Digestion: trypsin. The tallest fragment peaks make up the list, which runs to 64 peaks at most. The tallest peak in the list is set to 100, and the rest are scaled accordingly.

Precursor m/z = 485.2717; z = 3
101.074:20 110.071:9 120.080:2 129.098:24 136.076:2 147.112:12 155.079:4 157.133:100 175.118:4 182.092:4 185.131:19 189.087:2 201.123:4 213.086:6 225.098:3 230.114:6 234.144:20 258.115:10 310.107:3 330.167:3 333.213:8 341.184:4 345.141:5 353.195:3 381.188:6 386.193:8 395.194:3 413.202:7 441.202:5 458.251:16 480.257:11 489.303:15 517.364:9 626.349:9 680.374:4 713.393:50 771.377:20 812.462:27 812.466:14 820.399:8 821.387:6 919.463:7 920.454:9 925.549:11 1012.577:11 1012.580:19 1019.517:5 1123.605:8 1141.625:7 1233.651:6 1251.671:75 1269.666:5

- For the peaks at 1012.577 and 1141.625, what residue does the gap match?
  Peak-to-peak difference 129.048; matches glutamate (E), residue mass 129.043.

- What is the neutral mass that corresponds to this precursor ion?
  (m/z − 1.00728) × 3 = 1452.793 Da.

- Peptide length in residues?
  The peptide is 14 residues long.

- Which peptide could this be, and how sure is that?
  #1 AIQESLVSHGVVSK [high]

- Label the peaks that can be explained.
  110.071 [Imm-H] | 147.112 [y1] | 157.133 [a2] | 201.123 [internal SL] | 225.098 [internal SH] | 234.144 [y2] | 330.167 [internal ESL] | 333.213 [y3] | 345.141 [internal QES] | 381.188 [internal VSHG] | 489.303 [y5] | 713.393 [y7] | 812.462 [y8] | 925.549 [y9] | 1012.577 [y10] | 1123.605 [y11-H2O] | 1141.625 [y11] | 1251.671 [y12-H2O]

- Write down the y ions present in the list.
  y1, y2, y3, y5, y7, y8, y9, y10 and y11.

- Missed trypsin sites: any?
  Zero.

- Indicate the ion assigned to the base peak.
  The ion a2 accounts for m/z 157.133: the first 2 residues (AI), charge 1+, minus CO.